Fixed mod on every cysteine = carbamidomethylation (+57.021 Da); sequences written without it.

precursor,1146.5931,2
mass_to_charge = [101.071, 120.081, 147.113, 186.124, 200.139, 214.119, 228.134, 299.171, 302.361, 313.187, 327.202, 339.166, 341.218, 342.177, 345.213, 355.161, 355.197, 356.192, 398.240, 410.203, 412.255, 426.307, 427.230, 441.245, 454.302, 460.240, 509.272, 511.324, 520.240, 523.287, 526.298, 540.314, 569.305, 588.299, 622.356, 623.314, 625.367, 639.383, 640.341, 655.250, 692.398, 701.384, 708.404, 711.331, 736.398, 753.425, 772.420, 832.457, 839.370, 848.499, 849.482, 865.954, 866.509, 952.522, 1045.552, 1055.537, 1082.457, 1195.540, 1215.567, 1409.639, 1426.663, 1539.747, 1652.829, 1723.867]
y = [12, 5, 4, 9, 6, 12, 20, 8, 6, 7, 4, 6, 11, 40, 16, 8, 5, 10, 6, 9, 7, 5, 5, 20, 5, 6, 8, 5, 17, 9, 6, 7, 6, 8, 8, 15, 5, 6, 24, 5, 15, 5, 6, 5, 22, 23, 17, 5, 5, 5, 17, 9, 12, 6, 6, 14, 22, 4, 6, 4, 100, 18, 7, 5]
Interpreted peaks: 147.113 is y_1, 345.213 is y_3, 460.240 is y_4, 588.299 is y_5, 701.384 is y_6, 772.420 is y_7, 1055.537 is y_10, 1215.567 is y_11, 1426.663 is y_13, 1539.747 is y_14, 1652.829 is y_15, 1723.867 is y_16, 214.119 is b_2, 342.177 is b_3, 441.245 is b_4, 569.305 is b_5, 640.341 is b_6, 753.425 is b_7, 866.509 is b_8, 327.202 is y_3-H2O, 1409.639 is y_13-NH3, 623.314 is b_6-NH3, 736.398 is b_7-NH3, 848.499 is b_8-H2O, 849.482 is b_8-NH3, 186.124 is a_2, 200.139 is internal VQ-CO, 228.134 is internal VQ, 299.171 is internal VQA, 313.187 is internal QAL, 355.161 is internal PADA, 356.192 is internal QVQ, 412.255 is internal VQAL, 427.230 is internal QVQA, 655.250 is internal PNCPAD, 101.071 is imm Q
Best match: NVQVQALLPNCPADAIQDPTK
Est. probability: 0.90
Modified residues: only the fixed ones; Chemical formula: C98H162N28O33S; Precursor error: +6.0 ppm; Cleavage: one end was not made by the enzyme; Residues the ladder does not order: N1-V2, P9-N10, P12-D14, P19-T20

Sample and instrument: Biological source: Legionella pneumophila. Digestion: trypsin. Fragmentation by HCD; spectra measured on Q Exactive.